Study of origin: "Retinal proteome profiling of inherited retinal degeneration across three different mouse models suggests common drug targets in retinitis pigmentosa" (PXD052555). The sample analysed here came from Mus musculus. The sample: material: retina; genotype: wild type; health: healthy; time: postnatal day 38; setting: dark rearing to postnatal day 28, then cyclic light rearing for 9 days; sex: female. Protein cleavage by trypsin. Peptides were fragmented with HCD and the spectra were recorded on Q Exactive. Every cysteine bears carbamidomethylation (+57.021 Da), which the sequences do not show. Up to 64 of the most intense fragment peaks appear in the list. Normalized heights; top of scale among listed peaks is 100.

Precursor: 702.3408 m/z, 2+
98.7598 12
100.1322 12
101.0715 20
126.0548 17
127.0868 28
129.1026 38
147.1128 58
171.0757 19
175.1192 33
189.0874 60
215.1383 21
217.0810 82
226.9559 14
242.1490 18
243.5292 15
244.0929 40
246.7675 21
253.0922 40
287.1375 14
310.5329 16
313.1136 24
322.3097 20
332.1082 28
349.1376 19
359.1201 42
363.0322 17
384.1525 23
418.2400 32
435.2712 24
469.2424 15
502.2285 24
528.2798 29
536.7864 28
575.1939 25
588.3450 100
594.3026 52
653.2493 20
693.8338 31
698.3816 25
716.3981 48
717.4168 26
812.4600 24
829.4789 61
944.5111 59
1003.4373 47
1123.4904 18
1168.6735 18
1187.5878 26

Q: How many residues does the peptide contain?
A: Its length is 12 residues.

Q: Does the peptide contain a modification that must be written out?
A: None.

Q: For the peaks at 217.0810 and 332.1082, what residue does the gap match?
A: They sit 115.0272 apart, and that matches aspartate (D) (residue mass 115.0269).

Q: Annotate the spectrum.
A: y1 147.1128; y3 418.2400; y5 588.3450; y6 716.3981; y7 829.4789; y8 944.5111; y9++ 536.7864; y10 1187.5878; y10++ 594.3026; b2 217.0810; b3 332.1082; b5 575.1939; y1-H2O 129.1026; y6-H2O 698.3816; y7-NH3 812.4600; y9-NH3++ 528.2798; a2 189.0874; prec-NH3++ 693.8338; int(LQ) 242.1490; int(DQ) 244.0929; int(DQD) 359.1201; Imm-Q 101.0715

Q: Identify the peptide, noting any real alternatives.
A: SEDQDLQGLRDK
ID confidence: 99%
Could also be: nothing close

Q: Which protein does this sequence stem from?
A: Methyl-CpG-binding protein 2 (Mecp2, Q9Z2D6), residues 13 to 24.

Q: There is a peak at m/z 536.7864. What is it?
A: m/z 536.7864 = y9++; the last 9 residues (QDLQGLRDK), charge 2+.

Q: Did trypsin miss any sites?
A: 1, located after R10.